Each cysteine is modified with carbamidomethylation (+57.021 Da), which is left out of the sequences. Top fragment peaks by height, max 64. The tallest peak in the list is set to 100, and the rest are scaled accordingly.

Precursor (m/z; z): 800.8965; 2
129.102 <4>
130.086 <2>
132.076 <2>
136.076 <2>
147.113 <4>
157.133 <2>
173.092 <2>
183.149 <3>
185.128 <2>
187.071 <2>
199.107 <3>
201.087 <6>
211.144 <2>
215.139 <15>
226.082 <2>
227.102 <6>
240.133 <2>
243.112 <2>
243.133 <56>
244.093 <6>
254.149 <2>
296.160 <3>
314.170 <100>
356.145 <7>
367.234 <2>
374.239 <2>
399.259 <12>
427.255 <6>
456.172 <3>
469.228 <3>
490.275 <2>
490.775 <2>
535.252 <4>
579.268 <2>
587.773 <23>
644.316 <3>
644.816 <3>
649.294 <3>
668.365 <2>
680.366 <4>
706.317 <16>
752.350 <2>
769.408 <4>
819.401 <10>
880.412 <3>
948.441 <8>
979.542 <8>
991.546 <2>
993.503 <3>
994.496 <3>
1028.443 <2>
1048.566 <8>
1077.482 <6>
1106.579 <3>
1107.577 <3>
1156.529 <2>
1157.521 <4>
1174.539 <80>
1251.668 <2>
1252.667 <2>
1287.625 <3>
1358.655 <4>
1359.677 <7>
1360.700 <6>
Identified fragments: 129.102 (y1-H2O) | 130.086 (y1-NH3) | 147.113 (y1) | 157.133 (internal-AL-CO) | 173.092 (internal-EA-CO) | 183.149 (internal-LP-CO) | 185.128 (internal-AL) | 199.107 (internal-PE-CO) | 201.087 (internal-EA) | 211.144 (internal-LP) | 215.139 (a2) | 227.102 (internal-PE) | 243.133 (b2) | 296.160 (b3-H2O) | 314.170 (b3) | 356.145 (internal-PEE) | 374.239 (y4) | 399.259 (a4) | 427.255 (b4) | 469.228 (internal-LPEE) | 587.773 (y11²⁺) | 644.316 (y12²⁺) | 644.816 (y12²⁺ 13C) | 649.294 (y6) | 706.317 (y7) | 819.401 (y8) | 948.441 (y9) | 1077.482 (y10) | 1156.529 (y11-H2O) | 1157.521 (y11-NH3) | 1174.539 (y11) | 1287.625 (y12) | 1358.655 (y13)
Peptide: LEALPEELGN[Deamidated]CGGLK
Estimated confidence: 99%
Chemical formula: C68H113N17O25S; Mass error: -1.9 ppm; Bond coverage: 10 of 14; Species: Homo sapiens; Neutral mass: 1599.778 Da; Stretches of unproven order: L1-E2, N10-C11, G12-L14

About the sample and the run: The sample was obtained from Homo sapiens. The digest was prepared with trypsin. Peptide fragmentation: HCD.